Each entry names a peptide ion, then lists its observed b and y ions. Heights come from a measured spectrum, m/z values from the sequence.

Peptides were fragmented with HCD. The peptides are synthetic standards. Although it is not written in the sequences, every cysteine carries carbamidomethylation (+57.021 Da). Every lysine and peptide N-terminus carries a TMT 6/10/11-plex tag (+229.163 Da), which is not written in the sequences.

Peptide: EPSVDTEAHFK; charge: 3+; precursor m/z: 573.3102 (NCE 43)
330.705 320 y3(2+)
359.213 539 b1
366.224 70 y4(2+)
376.276 649 y1
456.266 40 b2
481.269 20 y6(2+)
523.344 999 y2
543.298 290 b3
642.366 150 b4
660.403 180 y3
680.359 10 y10(2+)
731.440 70 y4
757.393 360 b5
858.441 80 b6
860.483 20 y5
961.530 10 y6
987.483 120 b7
1058.520 60 b8
1076.557 10 y7

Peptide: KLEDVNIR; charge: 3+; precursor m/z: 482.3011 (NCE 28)
175.119 250 y1
288.203 30 y2
294.218 90 b1(2+)
350.760 50 b2(2+)
415.281 100 b3(2+)
472.794 999 b4(2+)
501.314 390 y4
522.329 130 b5(2+)
579.350 480 b6(2+)
616.341 50 y5
635.892 180 b7(2+)
745.384 20 y6
858.468 30 y7

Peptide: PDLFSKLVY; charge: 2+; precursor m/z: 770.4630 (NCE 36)
182.081 10 y1
376.249 20 y4(2+)
442.250 999 b2
555.334 270 b3
573.850 649 b6(2+)
630.392 949 b7(2+)
679.926 849 b8(2+)
702.402 270 b4
751.492 130 y4
789.434 150 b5
838.524 230 y5
985.592 210 y6
1098.676 360 y7
1213.703 60 y8

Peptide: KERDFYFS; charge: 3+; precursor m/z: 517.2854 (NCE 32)
106.050 369 y1
253.118 507 y2
294.218 46 b1(2+)
358.739 123 b2(2+)
436.790 77 b3(2+)
494.303 630 b4(2+)
567.837 369 b5(2+)
649.369 999 b6(2+)
722.903 215 b7(2+)
834.378 31 y6
963.421 15 y7

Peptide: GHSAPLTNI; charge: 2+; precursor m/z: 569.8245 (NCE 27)
132.102 20 y1
246.145 230 y2
291.664 60 b4(2+)
340.190 110 b5(2+)
347.193 190 y3
396.732 310 b6(2+)
424.251 90 b2
447.256 300 b7(2+)
460.277 10 y4
504.277 559 b8(2+)
511.283 70 b3
557.329 470 y5
582.320 999 b4
628.366 20 y6
792.457 340 b6
893.504 220 b7
1007.547 30 b8